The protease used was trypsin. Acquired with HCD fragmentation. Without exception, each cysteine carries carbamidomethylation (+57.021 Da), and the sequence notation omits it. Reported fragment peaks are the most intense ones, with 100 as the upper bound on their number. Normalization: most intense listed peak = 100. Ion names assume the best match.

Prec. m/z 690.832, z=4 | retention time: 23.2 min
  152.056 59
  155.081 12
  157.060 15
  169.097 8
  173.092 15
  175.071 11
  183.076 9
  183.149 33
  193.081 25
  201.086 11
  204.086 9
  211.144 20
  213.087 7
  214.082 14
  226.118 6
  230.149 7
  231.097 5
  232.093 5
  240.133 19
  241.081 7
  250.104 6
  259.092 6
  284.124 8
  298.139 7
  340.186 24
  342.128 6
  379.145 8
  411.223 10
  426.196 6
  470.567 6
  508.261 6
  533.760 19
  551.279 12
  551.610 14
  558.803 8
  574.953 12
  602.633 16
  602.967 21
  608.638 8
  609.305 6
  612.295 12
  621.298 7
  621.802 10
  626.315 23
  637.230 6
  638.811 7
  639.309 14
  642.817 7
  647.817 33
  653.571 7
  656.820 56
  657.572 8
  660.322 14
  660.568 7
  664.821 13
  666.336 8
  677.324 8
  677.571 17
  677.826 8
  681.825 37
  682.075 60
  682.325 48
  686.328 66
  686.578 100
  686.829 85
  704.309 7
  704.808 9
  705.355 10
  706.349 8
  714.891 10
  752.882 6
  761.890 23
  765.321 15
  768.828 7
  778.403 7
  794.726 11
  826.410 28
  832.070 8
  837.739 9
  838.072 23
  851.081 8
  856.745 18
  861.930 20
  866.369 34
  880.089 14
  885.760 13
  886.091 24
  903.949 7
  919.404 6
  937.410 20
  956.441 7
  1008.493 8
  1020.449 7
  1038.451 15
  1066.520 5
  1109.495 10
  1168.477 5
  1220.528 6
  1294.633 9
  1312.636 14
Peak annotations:
ion	m/z
y2 +SS	193.08
y3 +G	250.10
y4 +E	379.15
y6 +EE	637.23
y7 +K	765.32
y8 +T	866.37
y9 +A	937.41
y10 +T	1038.45
y11 +A	1109.50
b11^2	621.30
b12 +A	1312.64
b12^2	656.82
b13^3 +P	470.57
b14^2 +I	761.89
b14^3	508.26
b15^2 +E	826.41
b15^3	551.28
b16^2 +A	861.93
b16^3	574.95
b17^3 +T	608.64
b22^3	794.73
b23^3 +E	837.74
b24^3 +G	856.75
b25^3 +S	885.76
y2-H2O	175.07
y3-H2O	232.09
y9-H2O	919.40
y10-H2O	1020.45
y12-H2O	1220.53
b2-H2O	240.13
b11-H2O^2	612.30
b12-H2O	1294.63
b12-H2O^2	647.82
b14-H2O^2	752.88
a2	230.15
p-H2O^4	686.33
p-NH3^4	686.58
int TA-H2O	155.08
int PA	169.10
int TA	173.09
int AE-H2O	183.08
int PI-CO	183.15
int AE	201.09
int PI	211.14
int ET-H2O	213.09
int ET	231.10
int EE-H2O	241.08
int EE	259.09
int PAE	298.14
int PIE	340.19
int APIE	411.22
int PAEQ	426.20
b15^3 M+1	551.61
b11^2 M+1	621.80
p-NH3^4 M+1	686.83
b23^3 M+1	838.07
b25^3 M+1	886.09
Rank 1: EKKPAEQAEETAPIEATATKEEEGSS
Match confidence: 0.99
PTMs: none; Molecular formula: C114H186N30O49; Explained intensity: 63%; Bond coverage: 14 of 25; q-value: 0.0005; Order not fixed by the main ion series: E1-T11